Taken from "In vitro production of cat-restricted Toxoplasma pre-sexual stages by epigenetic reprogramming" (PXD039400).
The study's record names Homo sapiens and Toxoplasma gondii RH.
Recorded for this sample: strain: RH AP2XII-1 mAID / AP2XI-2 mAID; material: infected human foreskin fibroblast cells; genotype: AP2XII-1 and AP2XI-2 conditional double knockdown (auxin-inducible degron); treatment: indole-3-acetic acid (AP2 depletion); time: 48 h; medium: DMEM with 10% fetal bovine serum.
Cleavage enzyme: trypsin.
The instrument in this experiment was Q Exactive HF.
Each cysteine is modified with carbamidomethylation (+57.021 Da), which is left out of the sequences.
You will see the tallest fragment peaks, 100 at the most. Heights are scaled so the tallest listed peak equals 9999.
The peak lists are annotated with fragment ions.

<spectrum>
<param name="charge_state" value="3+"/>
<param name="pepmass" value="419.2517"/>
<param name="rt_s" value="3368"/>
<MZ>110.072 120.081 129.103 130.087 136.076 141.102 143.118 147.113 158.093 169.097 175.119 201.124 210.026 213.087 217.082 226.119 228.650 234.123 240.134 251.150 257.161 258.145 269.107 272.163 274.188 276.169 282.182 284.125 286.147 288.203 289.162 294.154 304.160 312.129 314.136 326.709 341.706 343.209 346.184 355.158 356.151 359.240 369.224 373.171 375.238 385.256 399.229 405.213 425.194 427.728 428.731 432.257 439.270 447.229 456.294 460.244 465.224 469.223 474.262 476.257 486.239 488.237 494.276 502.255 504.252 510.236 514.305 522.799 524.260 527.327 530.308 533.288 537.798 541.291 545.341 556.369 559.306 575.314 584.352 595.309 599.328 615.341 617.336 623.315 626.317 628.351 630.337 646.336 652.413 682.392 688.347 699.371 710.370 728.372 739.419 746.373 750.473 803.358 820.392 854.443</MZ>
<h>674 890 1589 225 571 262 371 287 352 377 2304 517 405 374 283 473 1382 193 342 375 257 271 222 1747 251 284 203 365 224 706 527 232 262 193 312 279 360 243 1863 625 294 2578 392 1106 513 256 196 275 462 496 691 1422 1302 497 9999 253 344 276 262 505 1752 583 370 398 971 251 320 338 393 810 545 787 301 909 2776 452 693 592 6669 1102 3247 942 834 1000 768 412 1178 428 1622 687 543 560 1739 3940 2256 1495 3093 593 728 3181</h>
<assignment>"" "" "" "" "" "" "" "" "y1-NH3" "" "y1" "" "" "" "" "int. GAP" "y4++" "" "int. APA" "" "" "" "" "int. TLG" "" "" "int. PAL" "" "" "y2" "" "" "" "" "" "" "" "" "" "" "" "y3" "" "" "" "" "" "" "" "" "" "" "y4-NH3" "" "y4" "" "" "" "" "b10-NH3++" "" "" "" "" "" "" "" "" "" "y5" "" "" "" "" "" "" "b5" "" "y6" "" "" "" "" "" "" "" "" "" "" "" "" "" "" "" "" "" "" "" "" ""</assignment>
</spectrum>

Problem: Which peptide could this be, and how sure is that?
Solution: VKTETLGAPALR - secure, 99%
Looks chimeric with: KDEPDAFKELGTGNR, 4+, precursor 419.96. Ions: y2 289.162, y3 346.184, b3 373.171, y4 447.229, y5 504.252, y6 617.336, b7 803.358